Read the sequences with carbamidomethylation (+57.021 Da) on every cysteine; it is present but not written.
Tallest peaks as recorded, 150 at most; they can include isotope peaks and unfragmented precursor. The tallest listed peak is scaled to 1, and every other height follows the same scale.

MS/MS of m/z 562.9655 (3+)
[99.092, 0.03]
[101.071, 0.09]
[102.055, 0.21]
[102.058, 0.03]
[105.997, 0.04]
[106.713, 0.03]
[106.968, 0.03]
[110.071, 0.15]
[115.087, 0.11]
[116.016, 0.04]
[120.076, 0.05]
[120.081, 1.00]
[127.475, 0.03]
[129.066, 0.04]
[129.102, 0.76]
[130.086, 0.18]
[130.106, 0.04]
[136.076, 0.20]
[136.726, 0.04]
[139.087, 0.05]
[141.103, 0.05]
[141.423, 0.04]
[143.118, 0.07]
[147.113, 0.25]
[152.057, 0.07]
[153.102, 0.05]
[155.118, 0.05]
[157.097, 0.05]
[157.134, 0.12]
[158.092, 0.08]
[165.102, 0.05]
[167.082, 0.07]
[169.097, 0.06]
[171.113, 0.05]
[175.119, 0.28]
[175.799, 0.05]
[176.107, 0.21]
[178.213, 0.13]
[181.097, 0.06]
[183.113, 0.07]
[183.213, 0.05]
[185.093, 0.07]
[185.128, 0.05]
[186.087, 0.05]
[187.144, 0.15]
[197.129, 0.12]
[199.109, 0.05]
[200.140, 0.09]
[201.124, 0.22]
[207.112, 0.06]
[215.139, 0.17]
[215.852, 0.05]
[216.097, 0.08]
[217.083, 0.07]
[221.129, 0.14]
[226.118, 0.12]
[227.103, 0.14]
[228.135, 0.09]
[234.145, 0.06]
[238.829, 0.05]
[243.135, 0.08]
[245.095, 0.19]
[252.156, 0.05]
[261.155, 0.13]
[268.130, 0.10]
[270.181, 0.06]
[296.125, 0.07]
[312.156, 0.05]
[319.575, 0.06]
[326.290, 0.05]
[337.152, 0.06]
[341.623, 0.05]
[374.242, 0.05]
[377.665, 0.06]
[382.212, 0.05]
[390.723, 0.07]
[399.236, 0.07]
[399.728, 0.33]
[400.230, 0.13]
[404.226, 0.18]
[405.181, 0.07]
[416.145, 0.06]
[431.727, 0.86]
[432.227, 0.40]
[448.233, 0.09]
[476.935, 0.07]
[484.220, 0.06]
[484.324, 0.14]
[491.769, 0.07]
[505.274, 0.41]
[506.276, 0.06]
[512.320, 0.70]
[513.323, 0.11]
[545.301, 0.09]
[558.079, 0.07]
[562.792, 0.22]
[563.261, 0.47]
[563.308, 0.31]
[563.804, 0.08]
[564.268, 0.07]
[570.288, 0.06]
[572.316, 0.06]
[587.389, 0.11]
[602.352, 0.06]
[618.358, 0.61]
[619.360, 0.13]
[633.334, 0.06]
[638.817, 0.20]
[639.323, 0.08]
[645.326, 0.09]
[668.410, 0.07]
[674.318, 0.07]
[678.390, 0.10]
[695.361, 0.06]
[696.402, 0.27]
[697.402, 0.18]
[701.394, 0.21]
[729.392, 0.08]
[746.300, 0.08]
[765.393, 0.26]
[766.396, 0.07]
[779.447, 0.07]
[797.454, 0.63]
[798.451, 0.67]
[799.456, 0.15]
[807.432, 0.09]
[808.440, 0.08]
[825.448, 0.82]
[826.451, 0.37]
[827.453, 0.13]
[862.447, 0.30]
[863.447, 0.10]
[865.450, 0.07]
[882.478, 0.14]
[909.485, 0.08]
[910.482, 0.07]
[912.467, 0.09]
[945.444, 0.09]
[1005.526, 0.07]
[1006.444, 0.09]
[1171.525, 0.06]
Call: ERLIPSEPM(ox)LTQTR (99%)
Precursor mass error: -1.4 ppm; Intensity explained: 47%; Bonds covered: 9 of 13; Neutral mass: 1685.875 Da; Order not fixed by the main ion series: E1-L3, P5-S6, Q12-T13
Fragment annotation:
ion	m/z
y1	175.12
y3	404.23
y4	505.27
y5	618.36
y6	765.39
y7	862.45
y7^2	431.73
b3	399.24
b4	512.32
b6	696.40
b7	825.45
y1-NH3	158.09
y6-CH4SO	701.39
y7-CH4SO	798.45
y7-CH4SO^2	399.73
b3-NH3	382.21
b6-H2O	678.39
b7-H2O	807.43
b9-CH4SO	1005.53
b11-H2O^2	633.33
a1	102.06
a4	484.32
a6	668.41
a7	797.45
imm. Q	101.07
y7-CH4SO^2 13C	400.23
y7^2 13C	432.23
y4 13C	506.28
b4 13C	513.32
y5 13C	619.36
b6 13C	697.40
y6 13C	766.40
y7-CH4SO 13C	799.46
b7-H2O 13C	808.44
b7 13C	826.45
b7 13C2	827.45
y7 13C	863.45

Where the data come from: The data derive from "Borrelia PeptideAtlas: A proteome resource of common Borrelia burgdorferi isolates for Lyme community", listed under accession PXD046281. The origin of the sample is Borreliella burgdorferi. Experimental condition: run type: fraction series; strain: B31-5A4; extract: total proteome, high pH reversed-phase fractionation; fraction: fraction 4.